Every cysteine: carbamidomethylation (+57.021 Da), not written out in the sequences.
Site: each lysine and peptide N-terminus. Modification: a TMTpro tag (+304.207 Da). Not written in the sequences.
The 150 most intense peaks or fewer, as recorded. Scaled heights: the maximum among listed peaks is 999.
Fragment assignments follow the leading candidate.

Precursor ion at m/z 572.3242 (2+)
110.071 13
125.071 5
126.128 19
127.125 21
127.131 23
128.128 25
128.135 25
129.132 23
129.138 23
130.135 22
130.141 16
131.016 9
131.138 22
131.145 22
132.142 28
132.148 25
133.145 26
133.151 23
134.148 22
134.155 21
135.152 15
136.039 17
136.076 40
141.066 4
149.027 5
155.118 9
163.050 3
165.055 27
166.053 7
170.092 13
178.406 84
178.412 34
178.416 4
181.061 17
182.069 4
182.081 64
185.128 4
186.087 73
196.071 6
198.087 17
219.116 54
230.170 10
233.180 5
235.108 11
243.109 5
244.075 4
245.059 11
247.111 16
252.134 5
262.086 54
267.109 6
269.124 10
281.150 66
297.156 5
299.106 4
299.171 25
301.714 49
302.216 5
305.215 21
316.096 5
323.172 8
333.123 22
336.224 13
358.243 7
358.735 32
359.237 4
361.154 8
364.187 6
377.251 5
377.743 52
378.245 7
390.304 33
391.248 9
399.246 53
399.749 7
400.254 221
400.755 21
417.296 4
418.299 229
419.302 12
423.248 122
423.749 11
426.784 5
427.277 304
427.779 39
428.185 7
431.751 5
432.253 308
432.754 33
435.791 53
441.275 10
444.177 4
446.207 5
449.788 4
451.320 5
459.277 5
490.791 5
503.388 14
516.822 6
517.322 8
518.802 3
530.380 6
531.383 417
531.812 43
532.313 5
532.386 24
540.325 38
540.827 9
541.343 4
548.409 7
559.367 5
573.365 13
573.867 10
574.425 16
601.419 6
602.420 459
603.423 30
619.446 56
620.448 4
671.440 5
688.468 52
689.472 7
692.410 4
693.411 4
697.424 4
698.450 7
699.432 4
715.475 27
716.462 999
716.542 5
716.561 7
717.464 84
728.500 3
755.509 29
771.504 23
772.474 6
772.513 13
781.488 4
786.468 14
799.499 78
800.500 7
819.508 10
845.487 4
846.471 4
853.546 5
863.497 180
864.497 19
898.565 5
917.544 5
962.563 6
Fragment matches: b4 = 716.462, b3 = 602.420, b2 = 531.383, b1 = 418.299, b5 = 863.497, b4+i = 717.464, b5-64 = 799.499, internal AN = 186.087, y2 = 281.150, y1 = 182.081, internal NM[Oxidation] = 262.086, internal M[Oxidation]V-28 = 219.116, a4 = 688.468, immonium Y = 136.076, precursor-64^2 = 540.325, a1 = 390.304, b3+i = 603.423, reporter = 132.142, reporter = 133.145, reporter = 128.135, reporter = 132.148, reporter = 128.128, internal LAN = 299.171, b2+i = 532.386, reporter = 127.131, reporter = 129.138, reporter = 129.132, reporter = 133.151, internal ANM[Oxidation] = 333.123, reporter = 131.145, reporter = 130.135, reporter = 131.138, reporter = 134.148, whole tag = 305.215, reporter = 127.125, reporter = 134.155, reporter = 126.128, b5+i = 864.497, reporter = 130.141, internal M[Oxidation]V = 247.111, a3 = 574.425, reporter = 135.152, a2 = 503.388, b1+i = 419.302, precursor-64^2+i = 540.827, internal NM[Oxidation]V = 361.154, b4-18 = 698.450, a4+i = 689.472, b5-64+i = 800.500, y3 = 428.185, y3-64 = 364.187, b6 = 962.563, internal LANM[Oxidation] = 446.207, b6-64 = 898.565, b4-17 = 699.432, internal LA = 185.128, b5-18 = 845.487, b5-17 = 846.471
Interpretation: LLANM[Oxidation]VY (99%)
Modifications: oxidation on M5
Calculated mass: 1142.6330 Da
Precursor mass error: +0.7 ppm
Share of listed intensity explained: 63%
Cleavages seen: 6 of 6
Protein: Proteasome subunit beta type-5 (PSMB5, P28074)
Residues: 141-147
Taxon: Homo sapiens
Observed mass: 1142.634 Da
Specificity: one end was not made by the enzyme

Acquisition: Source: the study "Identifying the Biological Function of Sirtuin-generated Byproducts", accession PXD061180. Source organism: Homo sapiens. Conditions of this sample: strain: HCT116; material: cell lysate; extract: soluble fraction after 48-58 °C heat gradient; multiplexed treatments: water control, O-acetyl-ADP-ribose, ADP-ribose, nicotinamide, NAD, AMP (1 mM each). Digest: trypsin. Note that the data were acquired on Orbitrap Fusion Lumos with HCD fragmentation.